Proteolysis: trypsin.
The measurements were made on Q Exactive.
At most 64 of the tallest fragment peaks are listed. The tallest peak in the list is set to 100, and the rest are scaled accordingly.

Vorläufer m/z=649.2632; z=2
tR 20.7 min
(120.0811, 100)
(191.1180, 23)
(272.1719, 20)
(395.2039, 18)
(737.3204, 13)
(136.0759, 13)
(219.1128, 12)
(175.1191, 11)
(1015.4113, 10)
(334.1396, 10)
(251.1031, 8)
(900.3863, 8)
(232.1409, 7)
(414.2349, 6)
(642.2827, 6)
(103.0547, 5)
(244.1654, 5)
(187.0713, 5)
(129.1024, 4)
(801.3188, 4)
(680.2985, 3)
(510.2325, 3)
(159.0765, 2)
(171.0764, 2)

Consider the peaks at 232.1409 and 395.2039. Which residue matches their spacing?
The residue matching the gap of 163.0630 is tyrosine (Y), residue mass 163.0633.

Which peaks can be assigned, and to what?
120.0811 Imm-F, 136.0759 Imm-Y, 159.0765 int. AD-CO, 175.1191 y1, 187.0713 int. AD, 191.1180 a2, 219.1128 b2, 232.1409 y2, 334.1396 b3, 395.2039 y3, 510.2325 y4, 680.2985 y6-CH4SO, 737.3204 y7-CH4SO, 801.3188 y7, 900.3863 y8-CH4SO, 1015.4113 y9-CH4SO

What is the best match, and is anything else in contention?
1. FADYGSM[Oxidation]DYGR	very high

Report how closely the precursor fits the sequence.
m/z (calc) = 649.2613; error = +2.9 ppm.

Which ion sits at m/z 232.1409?
m/z 232.1409 is assigned as y2, that is, the last 2 residues (GR), charge 1+.

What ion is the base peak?
That's Imm-F at m/z 120.0811, in other words the immonium ion of phenylalanine.

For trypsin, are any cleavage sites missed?
Zero missed sites.